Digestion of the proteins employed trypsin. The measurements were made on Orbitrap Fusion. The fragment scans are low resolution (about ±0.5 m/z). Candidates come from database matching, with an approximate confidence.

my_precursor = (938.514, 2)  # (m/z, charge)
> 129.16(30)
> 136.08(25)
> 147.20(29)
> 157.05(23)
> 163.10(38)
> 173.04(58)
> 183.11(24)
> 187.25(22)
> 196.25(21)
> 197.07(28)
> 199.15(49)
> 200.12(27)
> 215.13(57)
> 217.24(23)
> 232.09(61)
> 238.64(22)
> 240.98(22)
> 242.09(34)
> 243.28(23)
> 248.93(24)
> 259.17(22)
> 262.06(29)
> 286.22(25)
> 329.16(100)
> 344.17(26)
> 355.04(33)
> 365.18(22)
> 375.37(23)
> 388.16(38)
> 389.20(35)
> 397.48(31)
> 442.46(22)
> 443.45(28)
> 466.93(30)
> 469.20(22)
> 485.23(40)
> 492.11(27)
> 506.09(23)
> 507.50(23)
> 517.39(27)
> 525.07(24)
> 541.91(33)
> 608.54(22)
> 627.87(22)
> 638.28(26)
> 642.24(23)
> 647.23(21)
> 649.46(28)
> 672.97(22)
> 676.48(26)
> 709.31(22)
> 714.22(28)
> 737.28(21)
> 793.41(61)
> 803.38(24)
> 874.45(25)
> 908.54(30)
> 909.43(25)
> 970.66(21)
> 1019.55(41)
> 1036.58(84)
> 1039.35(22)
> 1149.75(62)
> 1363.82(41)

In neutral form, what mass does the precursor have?
Neutral mass: 1875.013 Da; formula: (m/z − 1.00728) × 2.

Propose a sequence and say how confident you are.
SLQIATLLQDYLEGVGR 99%

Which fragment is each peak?
y2	232.09
y4	388.16
y5	517.39
y7	793.41
y8	908.54
y9	1036.58
y10	1149.75
y12	1363.82
b3	329.16
b4	442.46
y1-H2O	157.05
b2-H2O	183.11
a2	173.04
immonium Y	136.08

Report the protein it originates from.
Ankyrin repeat and sterile alpha motif domain-containing protein 1B (Anks1b, P0C6S7), residues 274 to 290.

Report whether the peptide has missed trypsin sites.
None present.